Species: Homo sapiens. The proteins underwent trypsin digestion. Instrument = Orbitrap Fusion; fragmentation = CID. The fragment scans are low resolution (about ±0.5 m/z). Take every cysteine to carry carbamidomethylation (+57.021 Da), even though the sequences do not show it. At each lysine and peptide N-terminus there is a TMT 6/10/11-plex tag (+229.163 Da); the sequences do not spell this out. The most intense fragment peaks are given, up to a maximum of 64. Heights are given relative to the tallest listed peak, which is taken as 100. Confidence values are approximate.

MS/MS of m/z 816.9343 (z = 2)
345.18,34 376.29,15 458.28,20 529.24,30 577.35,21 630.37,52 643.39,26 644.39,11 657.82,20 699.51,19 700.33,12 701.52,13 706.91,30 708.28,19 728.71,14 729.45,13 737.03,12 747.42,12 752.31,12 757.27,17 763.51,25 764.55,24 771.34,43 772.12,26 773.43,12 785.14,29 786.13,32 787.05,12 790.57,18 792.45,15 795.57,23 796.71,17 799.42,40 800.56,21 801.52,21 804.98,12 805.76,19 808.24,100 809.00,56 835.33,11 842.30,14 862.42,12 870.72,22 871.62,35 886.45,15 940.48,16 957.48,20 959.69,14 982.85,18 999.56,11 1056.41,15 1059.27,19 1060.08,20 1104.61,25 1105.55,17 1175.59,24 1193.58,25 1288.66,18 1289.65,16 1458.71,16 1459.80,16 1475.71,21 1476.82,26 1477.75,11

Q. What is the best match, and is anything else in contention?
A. DLANQVSVCLER
Confidence in the match: confident

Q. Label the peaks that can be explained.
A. 345.18 (b1), 458.28 (b2), 529.24 (b3), 577.35 (y4), 643.39 (b4), 644.39 (b4 isotope), 763.51 (y6), 771.34 (b5), 808.24 (p-18(2+)), 862.42 (y7), 940.48 (b7-17), 957.48 (b7), 1104.61 (y9), 1105.55 (y9 isotope), 1175.59 (y10), 1288.66 (y11), 1289.65 (y11 isotope), 1458.71 (b11), 1459.80 (b11 isotope)

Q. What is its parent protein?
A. Nuclear receptor coactivator 4 (NCOA4, Q13772), residues 113 to 124.

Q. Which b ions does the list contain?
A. b1, b2, b3, b4, b5, b7 and b11.

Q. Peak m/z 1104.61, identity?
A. The peak at m/z 1104.61 is the ion y9, which here means the last 9 residues (NQVSVCLER), charge 1+.

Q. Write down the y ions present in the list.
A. y4, y6, y7, y9, y10 and y11.